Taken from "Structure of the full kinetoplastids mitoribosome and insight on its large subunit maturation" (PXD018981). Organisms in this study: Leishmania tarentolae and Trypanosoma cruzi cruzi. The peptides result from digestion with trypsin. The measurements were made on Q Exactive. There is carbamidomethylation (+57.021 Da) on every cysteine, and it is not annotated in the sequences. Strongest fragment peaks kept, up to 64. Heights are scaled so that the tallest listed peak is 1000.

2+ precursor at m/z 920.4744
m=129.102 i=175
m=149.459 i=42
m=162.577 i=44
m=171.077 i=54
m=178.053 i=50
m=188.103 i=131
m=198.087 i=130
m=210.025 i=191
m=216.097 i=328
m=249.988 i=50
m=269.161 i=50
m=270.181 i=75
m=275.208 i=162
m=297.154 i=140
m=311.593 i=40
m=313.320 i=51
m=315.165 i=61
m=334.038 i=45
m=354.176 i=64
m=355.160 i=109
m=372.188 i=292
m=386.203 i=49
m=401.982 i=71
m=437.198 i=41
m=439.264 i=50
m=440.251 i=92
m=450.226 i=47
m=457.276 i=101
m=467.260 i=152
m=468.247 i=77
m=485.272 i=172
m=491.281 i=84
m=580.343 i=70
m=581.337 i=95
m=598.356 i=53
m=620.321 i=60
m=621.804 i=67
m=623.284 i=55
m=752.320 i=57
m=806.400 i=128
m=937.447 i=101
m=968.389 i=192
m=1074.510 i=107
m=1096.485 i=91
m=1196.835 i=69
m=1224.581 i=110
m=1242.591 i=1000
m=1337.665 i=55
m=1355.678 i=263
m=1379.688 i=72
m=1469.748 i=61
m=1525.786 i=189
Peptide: NTVGLLPAHMWETDKK (0.99)
Mods: none | Precursor mass error: -0.4 ppm | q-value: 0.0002 | Residues whose order the peaks leave open: N1-T2, P7-A8, T13-D14
Ions assigned:
  129.102 y1-H2O
  188.103 a2
  198.087 b2-H2O
  216.097 b2
  270.181 internal-VGL
  275.208 y2
  297.154 b3-H2O
  315.165 b3
  354.176 b4-H2O
  355.160 b4-NH3
  372.188 b4
  437.198 internal-PAHM
  457.276 a5
  467.260 b5-H2O
  468.247 b5-NH3
  485.272 b5
  491.281 y4
  580.343 b6-H2O
  581.337 b6-NH3
  598.356 b6
  620.321 y5
  621.804 y10++
  752.320 internal-PAHMWE
  806.400 y6
  937.447 y7
  1074.510 y8
  1224.581 y10-H2O
  1242.591 y10
  1337.665 y11-H2O
  1355.678 y11
  1525.786 y13